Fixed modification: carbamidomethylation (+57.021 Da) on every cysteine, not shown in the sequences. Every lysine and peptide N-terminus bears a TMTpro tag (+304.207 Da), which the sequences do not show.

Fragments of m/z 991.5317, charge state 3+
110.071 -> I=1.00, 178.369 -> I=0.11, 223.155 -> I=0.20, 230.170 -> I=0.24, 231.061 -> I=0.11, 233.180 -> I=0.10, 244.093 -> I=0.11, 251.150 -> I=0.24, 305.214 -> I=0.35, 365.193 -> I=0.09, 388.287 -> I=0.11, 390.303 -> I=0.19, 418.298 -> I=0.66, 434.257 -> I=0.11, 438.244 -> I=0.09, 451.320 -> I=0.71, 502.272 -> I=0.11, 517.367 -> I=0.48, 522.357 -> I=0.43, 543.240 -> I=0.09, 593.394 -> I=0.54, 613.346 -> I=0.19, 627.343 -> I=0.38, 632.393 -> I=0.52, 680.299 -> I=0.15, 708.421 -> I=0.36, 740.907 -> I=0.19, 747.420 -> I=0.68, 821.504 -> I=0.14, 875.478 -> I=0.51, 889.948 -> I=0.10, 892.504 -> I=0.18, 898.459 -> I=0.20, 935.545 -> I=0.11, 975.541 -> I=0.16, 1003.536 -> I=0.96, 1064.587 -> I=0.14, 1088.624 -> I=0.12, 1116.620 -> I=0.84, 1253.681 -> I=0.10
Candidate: LVDDQQLHLNAEDIENLDAAK
Reliability: very strong, 99%
PTMs: only the fixed ones
Molecular formula: C116[13C]14H212N30[15N]4O44
Theoretical neutral mass: 2971.5748 Da
Error: -0.5 ppm
Cleavages seen: 17 of 20
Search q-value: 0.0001
Protein: Endoplasmic reticulum resident protein 27 (Erp27, Q9D8U3)
Order taken from the database: L9-N10, A11-D13
Labelled peaks:
imm. H 110.071
internal LH-CO 223.155
internal DD 231.061
internal DQ 244.093
internal LH 251.150
cleaved tag 305.214
internal HLN 365.193
a1 390.303
b1 418.298
y1 451.320
b2 517.367
y2 522.357
y3 593.394
b8++ 627.343
b3 632.393
y4 708.421
b10++ 740.907
b4 747.420
y5 821.504
b5 875.478
b13-NH3++ 889.948
b13++ 898.459
y6 935.545
a6 975.541
b6 1003.536
y7 1064.587
a7 1088.624
b7 1116.620
b8 1253.681

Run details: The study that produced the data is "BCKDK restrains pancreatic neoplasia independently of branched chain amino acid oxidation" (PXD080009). The sample was obtained from Mus musculus. Conditions of this sample: material: pancreas tissue; extract: phosphopeptide enrichment (Fe-NTA). Cleavage enzyme: trypsin. Fragmentation: HCD; instrument: Orbitrap Fusion Lumos.